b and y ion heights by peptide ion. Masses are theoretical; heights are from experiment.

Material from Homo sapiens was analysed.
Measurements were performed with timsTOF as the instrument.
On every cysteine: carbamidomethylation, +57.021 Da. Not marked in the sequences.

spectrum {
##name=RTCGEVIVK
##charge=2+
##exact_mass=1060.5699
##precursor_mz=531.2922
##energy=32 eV
peak_mz  RA  Ion
246.181  47  y2
418.187  12  b3
475.208  38  b4
604.251  100  b5
703.319  71  b6
804.428  23  y7
816.403  45  b7
905.476  8  y8
915.472  24  b8
}

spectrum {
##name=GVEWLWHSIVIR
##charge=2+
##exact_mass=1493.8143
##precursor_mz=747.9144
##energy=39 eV
peak_mz  RA  Ion
286.140  50  b3
472.219  86  b4
500.355  18  y4
585.303  46  b5
587.388  34  y5
724.446  62  y6
771.382  69  b6
908.441  27  b7
910.526  100  y7
1108.557  44  b9
1209.689  7  y9
}

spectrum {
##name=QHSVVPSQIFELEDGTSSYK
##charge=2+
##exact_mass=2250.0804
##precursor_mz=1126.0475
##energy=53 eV
peak_mz  RA  Ion
310.176  49  y2
452.225  9  b4
551.294  88  b5
642.309  57  y6
757.336  18  y7
863.437  39  b8
999.463  100  y9
1128.505  50  y10
}

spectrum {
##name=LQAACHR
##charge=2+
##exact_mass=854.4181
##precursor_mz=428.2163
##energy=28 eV
peak_mz  RA  Ion
242.150  70  b2
313.187  56  b3
472.209  20  y3
543.246  42  y4
544.255  13  b5
614.283  100  y5
742.341  4  y6
}

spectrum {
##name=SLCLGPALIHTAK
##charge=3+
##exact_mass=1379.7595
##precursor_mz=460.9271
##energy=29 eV
peak_mz  RA  Ion
425.761  100  y8²⁺
456.257  67  y4
569.341  30  y5
682.425  56  y6
753.462  31  y7
850.515  61  y8
907.536  37  y9
}

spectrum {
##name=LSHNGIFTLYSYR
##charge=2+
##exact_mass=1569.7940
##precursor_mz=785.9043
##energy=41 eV
peak_mz  RA  Ion
338.182  64  y2
425.214  100  y3
588.278  40  y4
701.362  57  y5
802.409  29  y6
949.478  48  y7
1062.562  48  y8
1119.583  37  y9
1146.594  43  b10
}